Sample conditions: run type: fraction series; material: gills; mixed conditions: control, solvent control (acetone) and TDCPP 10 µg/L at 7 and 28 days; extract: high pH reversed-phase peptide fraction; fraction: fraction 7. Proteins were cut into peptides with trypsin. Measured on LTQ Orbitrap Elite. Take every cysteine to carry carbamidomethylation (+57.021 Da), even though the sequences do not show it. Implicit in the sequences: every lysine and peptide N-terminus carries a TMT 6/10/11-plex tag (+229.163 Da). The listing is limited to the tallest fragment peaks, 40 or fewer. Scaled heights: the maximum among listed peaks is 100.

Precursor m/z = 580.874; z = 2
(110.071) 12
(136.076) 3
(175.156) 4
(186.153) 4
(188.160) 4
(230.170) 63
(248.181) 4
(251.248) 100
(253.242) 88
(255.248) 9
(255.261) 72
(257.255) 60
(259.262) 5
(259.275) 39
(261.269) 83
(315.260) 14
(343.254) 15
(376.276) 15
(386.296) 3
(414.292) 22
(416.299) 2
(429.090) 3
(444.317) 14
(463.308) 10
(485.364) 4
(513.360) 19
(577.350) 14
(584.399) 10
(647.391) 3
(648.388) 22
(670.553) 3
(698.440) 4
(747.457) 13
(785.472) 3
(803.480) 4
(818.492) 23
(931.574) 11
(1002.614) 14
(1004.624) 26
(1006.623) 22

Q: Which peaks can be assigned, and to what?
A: y1 +K (376.276) | y2 +S (463.308) | y3 +N (577.350) | y4 +A (648.388) | y5 +V (747.457) | y6 +A (818.492) | b1 +L (343.254) | b2 +A (414.292) | b3 +V (513.360) | b4 +A (584.399) | b5 +N (698.440) | b6 +S (785.472) | a1 (315.260) | a2 (386.296) | a3 (485.364) | intact tag (230.170)

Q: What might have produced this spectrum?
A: LAVANSK
Posterior probability: 0.99

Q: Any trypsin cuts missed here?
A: No site was missed.